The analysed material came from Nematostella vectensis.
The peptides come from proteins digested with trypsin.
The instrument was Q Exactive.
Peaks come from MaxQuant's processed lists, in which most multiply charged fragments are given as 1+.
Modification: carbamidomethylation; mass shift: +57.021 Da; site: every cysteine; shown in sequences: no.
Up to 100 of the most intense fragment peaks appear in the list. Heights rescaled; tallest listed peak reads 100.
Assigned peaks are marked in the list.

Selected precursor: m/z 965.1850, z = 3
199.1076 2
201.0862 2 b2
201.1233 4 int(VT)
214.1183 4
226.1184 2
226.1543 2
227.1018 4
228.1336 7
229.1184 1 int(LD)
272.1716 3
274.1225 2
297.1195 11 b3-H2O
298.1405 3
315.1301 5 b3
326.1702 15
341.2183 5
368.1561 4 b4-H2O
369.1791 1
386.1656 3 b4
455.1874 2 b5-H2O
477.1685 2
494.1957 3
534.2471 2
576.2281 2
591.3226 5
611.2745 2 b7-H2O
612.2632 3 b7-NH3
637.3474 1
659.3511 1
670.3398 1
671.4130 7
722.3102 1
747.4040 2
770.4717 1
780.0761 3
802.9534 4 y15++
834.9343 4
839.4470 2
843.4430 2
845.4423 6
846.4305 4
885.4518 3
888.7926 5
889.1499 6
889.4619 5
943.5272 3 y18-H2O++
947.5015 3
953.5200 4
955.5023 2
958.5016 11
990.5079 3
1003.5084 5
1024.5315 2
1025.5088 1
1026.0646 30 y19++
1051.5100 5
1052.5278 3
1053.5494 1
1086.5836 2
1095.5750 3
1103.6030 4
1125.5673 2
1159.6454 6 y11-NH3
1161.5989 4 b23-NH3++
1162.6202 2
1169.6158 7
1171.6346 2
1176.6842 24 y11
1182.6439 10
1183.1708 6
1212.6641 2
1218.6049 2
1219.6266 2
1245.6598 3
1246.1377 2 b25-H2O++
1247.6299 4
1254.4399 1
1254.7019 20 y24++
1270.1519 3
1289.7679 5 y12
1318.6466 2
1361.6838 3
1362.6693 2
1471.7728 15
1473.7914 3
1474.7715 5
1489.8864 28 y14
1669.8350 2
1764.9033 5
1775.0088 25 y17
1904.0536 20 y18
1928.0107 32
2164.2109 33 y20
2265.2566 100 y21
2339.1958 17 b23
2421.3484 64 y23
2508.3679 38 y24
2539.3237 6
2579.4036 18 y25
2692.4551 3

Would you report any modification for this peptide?
No modification to report.

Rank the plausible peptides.
- EANASGVTLFEGLDSILPPSRPSGLPLR [firm]

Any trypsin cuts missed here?
No.